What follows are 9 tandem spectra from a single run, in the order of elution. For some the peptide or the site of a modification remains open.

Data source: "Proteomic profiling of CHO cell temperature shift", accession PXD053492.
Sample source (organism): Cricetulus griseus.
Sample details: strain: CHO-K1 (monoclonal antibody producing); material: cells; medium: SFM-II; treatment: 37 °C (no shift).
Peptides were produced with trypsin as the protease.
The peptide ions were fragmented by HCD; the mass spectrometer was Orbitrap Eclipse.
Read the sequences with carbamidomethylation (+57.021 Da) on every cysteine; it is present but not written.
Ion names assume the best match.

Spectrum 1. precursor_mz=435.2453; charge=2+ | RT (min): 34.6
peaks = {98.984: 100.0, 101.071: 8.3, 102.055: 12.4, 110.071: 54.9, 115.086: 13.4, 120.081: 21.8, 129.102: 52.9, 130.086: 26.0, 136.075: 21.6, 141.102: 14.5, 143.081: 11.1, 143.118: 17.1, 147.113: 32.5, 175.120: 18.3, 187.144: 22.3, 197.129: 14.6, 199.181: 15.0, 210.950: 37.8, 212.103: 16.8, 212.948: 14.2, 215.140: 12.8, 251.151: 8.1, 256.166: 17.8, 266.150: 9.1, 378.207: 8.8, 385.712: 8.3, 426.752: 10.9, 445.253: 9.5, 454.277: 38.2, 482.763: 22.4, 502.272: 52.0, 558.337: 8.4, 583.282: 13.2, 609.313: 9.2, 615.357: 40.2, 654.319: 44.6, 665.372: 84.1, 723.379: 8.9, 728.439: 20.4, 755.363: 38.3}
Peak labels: nothing assigned
Putative peptide: unknown
Observed mass: 868.476 Da

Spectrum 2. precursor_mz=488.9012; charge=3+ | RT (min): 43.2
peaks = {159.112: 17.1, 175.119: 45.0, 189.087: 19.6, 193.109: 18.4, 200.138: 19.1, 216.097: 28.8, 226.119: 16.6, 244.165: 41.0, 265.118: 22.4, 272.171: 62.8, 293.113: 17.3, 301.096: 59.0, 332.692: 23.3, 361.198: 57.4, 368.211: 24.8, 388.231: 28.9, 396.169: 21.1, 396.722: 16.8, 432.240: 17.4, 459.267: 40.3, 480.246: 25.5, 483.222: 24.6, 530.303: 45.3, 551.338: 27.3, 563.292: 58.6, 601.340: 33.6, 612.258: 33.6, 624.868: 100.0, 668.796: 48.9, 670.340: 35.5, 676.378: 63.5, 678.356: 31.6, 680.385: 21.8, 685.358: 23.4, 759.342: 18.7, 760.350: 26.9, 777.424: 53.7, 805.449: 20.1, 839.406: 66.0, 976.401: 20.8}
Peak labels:
175.119: y1 +R
361.198: y2 +W
612.258: y9^2
668.796: y10^2 +L
483.222: precursor-NH3^3
Putative peptide: KLDEMTDRDWR [0.70]
Observed mass: 1463.682 Da

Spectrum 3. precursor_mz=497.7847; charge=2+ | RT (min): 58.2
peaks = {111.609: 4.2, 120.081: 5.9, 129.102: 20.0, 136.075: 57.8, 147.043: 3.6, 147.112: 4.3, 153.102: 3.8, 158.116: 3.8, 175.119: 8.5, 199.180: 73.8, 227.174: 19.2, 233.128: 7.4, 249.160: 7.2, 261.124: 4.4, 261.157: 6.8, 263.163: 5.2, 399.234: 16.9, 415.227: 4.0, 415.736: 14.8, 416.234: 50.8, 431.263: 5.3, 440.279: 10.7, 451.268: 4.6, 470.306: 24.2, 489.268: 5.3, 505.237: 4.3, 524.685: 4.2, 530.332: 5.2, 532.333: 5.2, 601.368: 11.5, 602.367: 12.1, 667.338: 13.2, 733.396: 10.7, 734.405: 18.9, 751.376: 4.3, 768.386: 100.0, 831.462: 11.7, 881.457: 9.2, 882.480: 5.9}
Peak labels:
175.119: y1 +R
451.268: y3 +LY
667.338: y5 +SE
768.386: y6 +T
227.174: b2 +II
199.180: a2
489.268: precursor-NH3^2
136.075: Y immonium
Putative peptide: IITSELYR [0.70]
Observed mass: 993.555 Da

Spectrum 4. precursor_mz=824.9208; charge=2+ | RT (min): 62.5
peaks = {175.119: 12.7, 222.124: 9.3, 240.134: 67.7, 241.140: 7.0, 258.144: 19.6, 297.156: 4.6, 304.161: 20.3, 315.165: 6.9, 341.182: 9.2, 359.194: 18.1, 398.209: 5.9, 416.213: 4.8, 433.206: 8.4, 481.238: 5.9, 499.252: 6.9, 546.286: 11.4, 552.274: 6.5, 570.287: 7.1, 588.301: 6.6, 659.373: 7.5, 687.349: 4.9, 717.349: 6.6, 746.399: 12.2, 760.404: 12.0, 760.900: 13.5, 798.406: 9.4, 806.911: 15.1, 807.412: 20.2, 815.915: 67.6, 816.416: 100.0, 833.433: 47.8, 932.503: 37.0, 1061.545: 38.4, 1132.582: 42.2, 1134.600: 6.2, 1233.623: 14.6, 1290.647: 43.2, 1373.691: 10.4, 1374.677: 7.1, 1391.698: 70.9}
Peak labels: nothing assigned
Putative peptide: unknown
Observed mass: 1647.827 Da

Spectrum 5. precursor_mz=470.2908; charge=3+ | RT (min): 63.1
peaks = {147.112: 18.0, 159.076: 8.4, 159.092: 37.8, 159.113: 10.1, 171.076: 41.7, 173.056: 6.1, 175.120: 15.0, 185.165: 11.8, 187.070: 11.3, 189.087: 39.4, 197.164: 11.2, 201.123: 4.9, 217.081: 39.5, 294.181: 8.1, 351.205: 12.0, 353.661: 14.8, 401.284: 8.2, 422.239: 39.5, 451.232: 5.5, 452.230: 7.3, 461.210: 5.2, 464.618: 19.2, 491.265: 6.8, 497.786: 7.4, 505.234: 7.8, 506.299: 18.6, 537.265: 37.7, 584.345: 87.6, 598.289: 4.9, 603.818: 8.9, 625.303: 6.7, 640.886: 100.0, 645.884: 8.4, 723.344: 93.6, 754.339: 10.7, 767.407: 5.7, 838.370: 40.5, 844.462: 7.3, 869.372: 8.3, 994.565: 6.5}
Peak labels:
175.120: y1 +R
401.284: y3 +LL
506.299: y8^2
584.345: y10^2 +GV
640.886: y11^2 +L
994.565: y8-NH3
497.786: y8-NH3^2
464.618: precursor-NH3^3
Putative peptide: KLGVPIREDLLR [0.85]
Precursor error: -4.0 ppm
Share of listed intensity explained: 31%
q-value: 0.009
Observed mass: 1407.851 Da
Order taken from the database: G3-V4, P5-D9
Apparently also in the isolation window: TDWDAGFK (2+, m/z 470.21): y1 147.112, b2 217.081, y2 294.181, y4 422.239, y5 537.265, y6 723.344, y7 838.370

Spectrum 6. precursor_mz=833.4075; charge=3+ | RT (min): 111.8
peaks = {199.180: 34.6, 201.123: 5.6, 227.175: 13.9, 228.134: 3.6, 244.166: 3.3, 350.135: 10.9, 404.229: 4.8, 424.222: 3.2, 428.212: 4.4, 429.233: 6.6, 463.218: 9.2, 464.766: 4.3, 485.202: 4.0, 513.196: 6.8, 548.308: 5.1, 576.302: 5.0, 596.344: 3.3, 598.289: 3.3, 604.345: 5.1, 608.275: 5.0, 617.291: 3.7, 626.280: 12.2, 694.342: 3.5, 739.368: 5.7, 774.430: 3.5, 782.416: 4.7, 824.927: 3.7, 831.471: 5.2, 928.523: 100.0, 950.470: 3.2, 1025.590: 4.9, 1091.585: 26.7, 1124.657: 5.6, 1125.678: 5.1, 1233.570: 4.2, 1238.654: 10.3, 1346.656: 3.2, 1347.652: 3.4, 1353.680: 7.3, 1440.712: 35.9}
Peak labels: nothing assigned
Putative peptide: no confident match
Observed mass: 2497.201 Da

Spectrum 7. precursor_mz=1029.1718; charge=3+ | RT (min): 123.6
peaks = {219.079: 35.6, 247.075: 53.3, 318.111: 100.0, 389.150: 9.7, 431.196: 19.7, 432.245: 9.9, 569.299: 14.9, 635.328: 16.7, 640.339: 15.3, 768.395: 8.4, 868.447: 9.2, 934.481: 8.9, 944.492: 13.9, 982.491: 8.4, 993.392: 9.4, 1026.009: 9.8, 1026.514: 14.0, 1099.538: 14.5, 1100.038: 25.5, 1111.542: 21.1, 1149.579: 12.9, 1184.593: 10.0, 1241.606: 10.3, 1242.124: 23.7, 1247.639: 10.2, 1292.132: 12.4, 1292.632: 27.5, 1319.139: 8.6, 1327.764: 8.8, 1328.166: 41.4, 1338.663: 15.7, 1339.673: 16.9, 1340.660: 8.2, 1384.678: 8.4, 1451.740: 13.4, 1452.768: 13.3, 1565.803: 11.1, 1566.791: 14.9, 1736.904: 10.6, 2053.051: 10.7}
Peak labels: nothing assigned
Putative peptide: unassigned
Observed mass: 3084.494 Da

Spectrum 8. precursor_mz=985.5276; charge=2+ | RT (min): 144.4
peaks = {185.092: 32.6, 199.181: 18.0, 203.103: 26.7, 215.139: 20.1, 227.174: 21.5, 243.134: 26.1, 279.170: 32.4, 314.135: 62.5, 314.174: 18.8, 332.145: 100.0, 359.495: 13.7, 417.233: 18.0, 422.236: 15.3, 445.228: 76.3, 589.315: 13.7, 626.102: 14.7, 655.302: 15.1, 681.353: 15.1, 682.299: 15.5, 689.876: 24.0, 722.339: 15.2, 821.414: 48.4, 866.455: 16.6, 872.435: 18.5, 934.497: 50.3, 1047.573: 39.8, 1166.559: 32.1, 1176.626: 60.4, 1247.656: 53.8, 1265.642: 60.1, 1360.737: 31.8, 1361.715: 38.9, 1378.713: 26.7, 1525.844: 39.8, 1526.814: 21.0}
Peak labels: nothing assigned
Putative peptide: no confident match
Observed mass: 1969.041 Da

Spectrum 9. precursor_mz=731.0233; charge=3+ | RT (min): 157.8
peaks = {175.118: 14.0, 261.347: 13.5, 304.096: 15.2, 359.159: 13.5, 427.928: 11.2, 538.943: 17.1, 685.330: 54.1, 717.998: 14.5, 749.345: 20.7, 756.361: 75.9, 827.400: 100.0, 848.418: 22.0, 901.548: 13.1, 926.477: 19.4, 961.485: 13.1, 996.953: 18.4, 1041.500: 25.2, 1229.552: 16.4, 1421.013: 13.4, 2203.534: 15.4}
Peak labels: nothing assigned
Putative peptide: unassigned
Observed mass: 2190.048 Da
Seems to contain ions of: AGYTEQVVIGMDVAASEFFR (3+, m/z 730.69): y1 175.118, y5 685.330, b7 749.345, y7 827.400, b8 848.418, y8 926.477, y9 1041.500